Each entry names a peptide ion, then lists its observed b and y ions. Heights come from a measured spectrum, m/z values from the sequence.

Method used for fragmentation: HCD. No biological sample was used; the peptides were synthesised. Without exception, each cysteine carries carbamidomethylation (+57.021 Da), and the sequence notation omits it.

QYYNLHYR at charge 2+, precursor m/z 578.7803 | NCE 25
175.119	18	y1
292.129	27	b2
338.182	45	y2
351.688	9	y5++
433.219	27	y6++
455.193	9	b3
475.241	64	y3
514.751	9	y7++
588.325	36	y4
702.368	45	y5
865.432	100	y6
1028.495	9	y7

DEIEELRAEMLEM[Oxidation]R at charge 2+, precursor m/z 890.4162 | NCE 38
175.119	81	y1
245.077	100	b2
322.154	28	y2
358.161	33	b3
487.203	19	b4
564.281	3	y4
582.797	7	y9++
616.246	12	b5
729.330	3	b6
768.381	3	y12++
832.903	5	y13++
885.431	16	b7
895.401	3	y7
956.468	3	b8
1085.511	36	b9
1216.551	26	b10
1329.635	19	b11
1458.678	43	b12

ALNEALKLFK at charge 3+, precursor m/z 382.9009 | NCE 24
147.113	10	y1
185.128	15	b2
294.181	10	y2
360.244	5	y6++
407.265	10	y3
424.766	8	y7++
428.214	5	b4
481.787	100	y8++
500.795	14	b9++
535.360	9	y4
538.329	41	y9++
648.444	14	y5
719.481	31	y6
848.524	9	y7
962.567	2	y8

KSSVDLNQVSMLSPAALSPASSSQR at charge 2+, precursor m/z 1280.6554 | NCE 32
175.119	11	y1
303.178	4	y2
390.210	7	y3
402.235	6	b4
477.242	7	y4
517.262	24	b5
564.274	9	y5
630.346	15	b6
635.311	6	y6
732.363	57	y7
744.389	11	b7
819.396	50	y8
872.447	13	b8
932.480	17	y9
971.516	22	b9
1003.517	15	y10
1058.548	9	b10
1074.554	4	y11
1171.607	100	y12
1189.588	9	b11
1258.639	63	y13
1302.672	17	b12
1371.723	31	y14
1389.704	13	b13
1502.763	15	y15
1589.795	56	y16
1628.831	4	b16
1688.864	22	y17
1741.915	4	b17
1816.922	7	y18
1828.947	4	b18
1930.965	9	y19

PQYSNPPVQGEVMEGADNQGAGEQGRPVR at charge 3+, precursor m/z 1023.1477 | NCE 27
226.119	27	b2
389.182	12	b3
476.214	8	b4
590.257	20	b5
634.826	10	y12++
687.310	2	b6
1011.489	5	b9
1028.977	10	y20++
1093.006	5	y21++
1191.067	20	y23++
1239.593	100	y24++
1268.645	5	y12
1296.622	15	b12
1340.131	18	y26++
1421.662	25	y27++

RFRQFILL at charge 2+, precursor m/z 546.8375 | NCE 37
132.102	71	y1
245.186	90	y2
294.672	68	b4++
304.177	13	b2
368.206	100	b5++
424.748	94	b6++
460.278	42	b3
481.290	68	b7++
735.405	26	b5
848.489	16	b6
936.567	48	y7

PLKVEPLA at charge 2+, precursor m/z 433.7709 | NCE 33
203.139	14	y2
211.144	38	b2
284.179	4	b5++
300.192	23	y3
332.705	100	b6++
339.239	16	b3
389.247	17	b7++
429.234	3	y4
438.307	17	b4
567.350	65	b5
656.398	15	y6
664.403	13	b6
769.482	14	y7
777.487	4	b7

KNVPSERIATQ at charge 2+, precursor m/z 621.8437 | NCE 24
147.076	7	y1
243.145	10	b2
248.124	9	y2
319.161	1	y3
342.214	57	b3
451.241	7	y8++
498.285	6	b9++
500.775	3	y9++
548.809	19	b10++
557.796	6	y10++
588.346	4	y5
655.341	3	b6
717.389	2	y6
804.421	5	y7
901.474	100	y8
924.526	2	b8
995.563	4	b9
1000.542	18	y9
1096.611	4	b10
1114.585	29	y10

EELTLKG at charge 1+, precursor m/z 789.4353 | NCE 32
204.134	97	y2
259.092	100	b2
317.218	58	y3
372.177	47	b3
418.266	43	y4
473.224	98	b4
531.350	15	y5
586.308	17	b5

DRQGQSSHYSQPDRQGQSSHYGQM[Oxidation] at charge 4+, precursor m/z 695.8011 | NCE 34
166.053	100	y1
294.112	15	y2
351.133	15	y3
448.702	85	b8++
514.197	23	y4
530.234	31	b9++
548.249	15	b14+++
573.750	23	b10++
585.274	8	b5
637.779	31	b11++
647.783	46	y11++
672.306	100	b6
681.639	8	b18+++
686.305	15	b12++
710.650	23	b19+++
743.819	8	b13++
753.823	46	y13++
756.336	46	b20+++
759.338	62	b7
810.690	15	b21+++
817.852	15	y14++
825.320	8	y7
829.698	31	b22+++
861.368	46	y15++
872.384	15	b23+++
896.397	23	b8
942.900	38	y16++
1065.471	23	b19++
1134.000	15	b20++